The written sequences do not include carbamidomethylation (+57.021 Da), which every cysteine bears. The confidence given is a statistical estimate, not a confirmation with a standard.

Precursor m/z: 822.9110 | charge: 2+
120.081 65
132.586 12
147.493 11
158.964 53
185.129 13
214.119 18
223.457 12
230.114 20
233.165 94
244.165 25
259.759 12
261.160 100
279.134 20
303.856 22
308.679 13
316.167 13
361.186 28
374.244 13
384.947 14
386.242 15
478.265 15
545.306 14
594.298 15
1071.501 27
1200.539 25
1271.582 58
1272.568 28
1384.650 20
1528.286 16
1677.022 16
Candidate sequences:
  FLIAESDIYDSFPK: 0.90
Chemical formula: C78H113N15O24 | Theoretical neutral mass: 1643.8083 Da | Matched intensity: 56% | Bond coverage: 6 of 13 | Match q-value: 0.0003 | Source protein: Putative peptidase M50 (NVIE_017550, A0A060HKL6) | Residues the ladder does not order: F1-L2, S6-D10, S11-F12, P13-K14
What each peak is: imm. F = 120.081, internal-IA = 185.129, a2 = 233.165, y2 = 244.165, b2 = 261.160, b3 = 374.244, y4 = 478.265, y9 = 1071.501, y10 = 1200.539, y11 = 1271.582, y12 = 1384.650

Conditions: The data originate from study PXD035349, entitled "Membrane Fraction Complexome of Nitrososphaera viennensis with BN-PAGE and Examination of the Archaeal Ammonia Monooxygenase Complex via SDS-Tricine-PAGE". The sample was obtained from Nitrososphaera viennensis EN76. Sample details: strain: EN76; material: membrane fraction; medium: freshwater medium with ammonium chloride and pyruvate; setting: continuous bioreactor culture; extract: n-dodecyl-beta-D-maltoside solubilised membrane proteins, gel bands. For digestion, trypsin was used. The instrument used was Q Exactive HF. Fragment peaks have been charge-reduced to 1+ wherever their charge could be determined.